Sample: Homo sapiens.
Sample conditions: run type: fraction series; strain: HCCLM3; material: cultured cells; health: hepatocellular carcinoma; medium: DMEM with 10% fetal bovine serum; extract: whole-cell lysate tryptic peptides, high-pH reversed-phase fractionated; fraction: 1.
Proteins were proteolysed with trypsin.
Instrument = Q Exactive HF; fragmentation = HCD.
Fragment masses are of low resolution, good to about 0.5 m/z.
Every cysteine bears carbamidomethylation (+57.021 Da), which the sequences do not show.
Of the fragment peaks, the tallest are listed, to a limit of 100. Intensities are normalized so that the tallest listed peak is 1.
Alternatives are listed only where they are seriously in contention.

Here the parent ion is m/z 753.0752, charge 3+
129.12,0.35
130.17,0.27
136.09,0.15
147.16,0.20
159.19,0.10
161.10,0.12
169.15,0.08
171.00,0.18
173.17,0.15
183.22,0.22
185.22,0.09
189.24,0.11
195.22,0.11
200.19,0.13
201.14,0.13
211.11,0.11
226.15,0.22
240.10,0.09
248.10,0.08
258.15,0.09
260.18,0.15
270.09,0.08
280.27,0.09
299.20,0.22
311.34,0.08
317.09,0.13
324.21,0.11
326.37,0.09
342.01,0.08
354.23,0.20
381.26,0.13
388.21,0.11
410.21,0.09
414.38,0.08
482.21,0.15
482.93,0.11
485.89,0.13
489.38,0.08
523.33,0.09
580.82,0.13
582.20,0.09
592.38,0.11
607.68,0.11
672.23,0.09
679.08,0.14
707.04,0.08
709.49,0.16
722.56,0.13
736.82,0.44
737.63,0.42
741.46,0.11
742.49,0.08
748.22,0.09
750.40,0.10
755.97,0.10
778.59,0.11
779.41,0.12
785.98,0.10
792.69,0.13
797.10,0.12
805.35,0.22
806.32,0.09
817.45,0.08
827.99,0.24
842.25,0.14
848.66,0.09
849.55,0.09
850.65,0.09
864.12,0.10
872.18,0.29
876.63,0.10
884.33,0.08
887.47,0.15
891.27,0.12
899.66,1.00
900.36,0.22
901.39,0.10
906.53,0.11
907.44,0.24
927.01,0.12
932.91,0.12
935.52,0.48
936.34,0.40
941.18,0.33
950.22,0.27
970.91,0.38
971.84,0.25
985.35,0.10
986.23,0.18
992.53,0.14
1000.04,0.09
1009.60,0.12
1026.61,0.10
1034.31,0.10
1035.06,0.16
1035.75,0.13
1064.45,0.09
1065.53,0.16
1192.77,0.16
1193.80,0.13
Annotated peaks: -
Leading candidate: none found